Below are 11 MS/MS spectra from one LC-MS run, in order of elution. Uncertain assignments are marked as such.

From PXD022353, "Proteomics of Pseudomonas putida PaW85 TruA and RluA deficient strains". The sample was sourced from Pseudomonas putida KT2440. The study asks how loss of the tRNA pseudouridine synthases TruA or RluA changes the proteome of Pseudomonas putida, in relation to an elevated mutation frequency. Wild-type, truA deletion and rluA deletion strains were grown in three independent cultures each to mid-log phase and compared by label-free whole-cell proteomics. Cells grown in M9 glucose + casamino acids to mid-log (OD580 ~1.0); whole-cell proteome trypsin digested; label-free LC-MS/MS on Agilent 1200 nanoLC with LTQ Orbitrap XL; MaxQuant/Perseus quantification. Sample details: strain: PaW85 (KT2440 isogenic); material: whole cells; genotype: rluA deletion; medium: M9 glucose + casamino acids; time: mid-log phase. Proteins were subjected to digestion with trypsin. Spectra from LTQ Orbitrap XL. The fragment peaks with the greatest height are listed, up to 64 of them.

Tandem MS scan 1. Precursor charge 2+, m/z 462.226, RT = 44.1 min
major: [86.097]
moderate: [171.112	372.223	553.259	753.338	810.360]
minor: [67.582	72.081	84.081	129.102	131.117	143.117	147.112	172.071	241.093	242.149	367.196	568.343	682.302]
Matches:
- LGAEGEGYK: 0.99
Formula: C40H62N10O15; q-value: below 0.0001; Taxon: Pseudomonas putida
Fragment ions:
84.08 Imm-K-NH3
86.10 Imm-L/I
129.10 y1-H2O
143.12 a2
147.11 y1
171.11 b2
242.15 b3
367.20 y3
553.26 y5
682.30 y6
753.34 y7
810.36 y8

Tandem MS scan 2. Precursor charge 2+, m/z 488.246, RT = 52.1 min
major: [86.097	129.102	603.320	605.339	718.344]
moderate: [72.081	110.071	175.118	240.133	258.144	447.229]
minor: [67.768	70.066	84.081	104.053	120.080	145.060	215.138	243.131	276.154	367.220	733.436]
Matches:
- SGLDGVANSR: 0.99
Formula: C38H66N14O16; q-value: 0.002; Taxon: Pseudomonas putida
Fragment ions:
72.08 Imm-V
86.10 Imm-L/I
145.06 b2
175.12 y1
240.13 b3-H2O
258.14 b3
447.23 y4
603.32 y6
718.34 y7

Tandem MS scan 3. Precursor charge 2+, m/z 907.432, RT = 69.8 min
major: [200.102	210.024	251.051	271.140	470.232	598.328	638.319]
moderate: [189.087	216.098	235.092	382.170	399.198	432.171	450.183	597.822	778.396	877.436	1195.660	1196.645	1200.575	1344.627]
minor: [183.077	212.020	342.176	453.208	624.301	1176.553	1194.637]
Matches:
- AQAQAPAPAADTATVQSTD: 0.90
Formula: C74H120N22O31; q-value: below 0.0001; Taxon: Pseudomonas putida
Fragment ions:
183.08 b2-NH3
189.09 internal ST
200.10 b2
216.10 internal QS
235.09 y2
271.14 b3
382.17 b4-NH3
399.20 b4
432.17 y4-H2O
450.18 y4
453.21 b5-NH3
470.23 b5
638.32 b7
877.44 b10
1176.55 y12
1344.63 y14

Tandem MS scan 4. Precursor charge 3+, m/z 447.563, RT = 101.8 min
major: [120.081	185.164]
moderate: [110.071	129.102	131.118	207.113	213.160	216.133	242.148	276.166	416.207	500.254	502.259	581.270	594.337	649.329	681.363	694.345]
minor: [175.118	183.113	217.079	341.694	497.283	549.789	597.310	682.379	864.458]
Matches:
- FSELSKFPETR: 0.99
Formula: C61H93N15O19; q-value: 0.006; Taxon: Pseudomonas putida
Fragment ions:
120.08 Imm-F
175.12 y1
207.11 a2
216.13 internal SK
217.08 internal SE
276.17 y2
502.26 y4
597.31 y10++
649.33 y5
864.46 y7

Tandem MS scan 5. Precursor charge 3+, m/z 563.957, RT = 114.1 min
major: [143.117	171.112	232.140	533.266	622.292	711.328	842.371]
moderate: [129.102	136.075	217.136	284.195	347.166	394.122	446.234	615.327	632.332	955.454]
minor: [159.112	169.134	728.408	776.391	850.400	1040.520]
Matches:
- GKLNMAIADGSVSVDGR: 0.99
Formula: C69H120N22O25S; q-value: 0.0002; Taxon: Pseudomonas putida
Fragment ions:
232.14 y2
347.17 y3
446.23 y4
533.27 y5
615.33 b6
632.33 y6
728.41 b7
776.39 y8
1040.52 b11-H2O

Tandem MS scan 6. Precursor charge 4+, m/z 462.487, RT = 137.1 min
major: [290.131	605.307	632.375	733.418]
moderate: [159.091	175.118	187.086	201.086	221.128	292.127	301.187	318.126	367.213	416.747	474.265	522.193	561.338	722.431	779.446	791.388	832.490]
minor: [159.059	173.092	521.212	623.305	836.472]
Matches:
- QHSADVETFVSETIKR: 0.60
Fragment ions:
175.12 y1
367.21 y6++
416.75 y7++
521.21 b5-H2O
522.19 b5-NH3
733.42 y6
832.49 y7

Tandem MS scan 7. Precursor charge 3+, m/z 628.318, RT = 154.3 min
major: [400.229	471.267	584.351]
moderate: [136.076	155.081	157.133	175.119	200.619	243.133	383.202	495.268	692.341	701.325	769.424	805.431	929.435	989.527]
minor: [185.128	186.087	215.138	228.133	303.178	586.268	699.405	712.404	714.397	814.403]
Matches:
- LPDGFGNLDANGQLAPGAR: 0.99
Formula: C81H127N25O27; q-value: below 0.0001; Taxon: Pseudomonas putida
Fragment ions:
155.08 internal PG
157.13 internal LA-CO
175.12 y1
185.13 internal LA
186.09 internal AN
200.62 y4++
228.13 internal NL
303.18 y3
383.20 y4-NH3
400.23 y4
471.27 y5
584.35 y6
701.33 b7
712.40 y7
769.42 y8
814.40 b8
929.44 b9

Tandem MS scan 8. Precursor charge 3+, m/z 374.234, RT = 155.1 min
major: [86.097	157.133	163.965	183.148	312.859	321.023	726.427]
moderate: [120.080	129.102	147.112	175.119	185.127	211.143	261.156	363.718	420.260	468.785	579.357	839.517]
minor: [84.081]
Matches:
- ALPLFYLKR: 0.99
Formula: C56H89N13O11; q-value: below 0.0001; Taxon: Pseudomonas putida
Fragment ions:
84.08 Imm-K-NH3
86.10 Imm-L/I
120.08 Imm-F
157.13 a2
175.12 y1
183.15 internal LP-CO
185.13 b2
211.14 internal LP
312.86 y7+++
363.72 y5++
420.26 y6++
468.79 y7++
579.36 y4
726.43 y5
839.52 y6

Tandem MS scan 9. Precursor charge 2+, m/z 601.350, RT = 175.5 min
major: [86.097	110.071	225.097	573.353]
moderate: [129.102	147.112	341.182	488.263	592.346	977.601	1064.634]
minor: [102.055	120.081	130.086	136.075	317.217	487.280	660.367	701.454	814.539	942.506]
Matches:
- HSYIASLLGIK: 0.99
Formula: C56H92N14O15; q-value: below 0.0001; Taxon: Pseudomonas putida
Fragment ions:
86.10 Imm-L/I
110.07 Imm-H
129.10 y1-H2O
130.09 y1-NH3
136.08 Imm-Y
147.11 y1
225.10 b2
317.22 y3
592.35 precursor-H2O++
701.45 y7
814.54 y8
942.51 b9
977.60 y9
1064.63 y10

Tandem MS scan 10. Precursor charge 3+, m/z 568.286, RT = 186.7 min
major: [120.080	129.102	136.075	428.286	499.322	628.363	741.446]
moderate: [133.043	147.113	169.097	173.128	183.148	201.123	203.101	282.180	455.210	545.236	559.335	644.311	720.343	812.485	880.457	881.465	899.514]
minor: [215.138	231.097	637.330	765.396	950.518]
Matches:
- AGMDGLVC[+57.0215]SALEAPALK: 0.99
Formula: C72H123N19O24S2; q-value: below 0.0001; Taxon: Pseudomonas putida
Fragment ions:
129.10 y1-H2O
133.04 Imm-C(cam)
147.11 y1
169.10 internal AP
282.18 internal PAL
428.29 y4
499.32 y5
545.24 b6
628.36 y6
644.31 b7
741.45 y7
812.49 y8
899.51 y9

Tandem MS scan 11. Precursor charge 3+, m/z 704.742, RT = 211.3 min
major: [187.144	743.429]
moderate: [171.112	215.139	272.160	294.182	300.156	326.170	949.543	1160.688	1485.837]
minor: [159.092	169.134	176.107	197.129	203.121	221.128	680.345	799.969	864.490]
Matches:
- TLGLELPVEPVKGQMILFK: 0.75
- TLGIELPVEPVKGQMILFK: 0.10
Leucine and isoleucine cannot be told apart here.
Fragment ions (first sequence):
171.11 internal LG
187.14 a2
197.13 b2-H2O
215.14 b2
272.16 b3
294.18 y2
300.16 internal GLE
326.17 internal PVE
743.43 y13++
799.97 y14++
864.49 y15++
949.54 y17++
1160.69 y10
1485.84 y13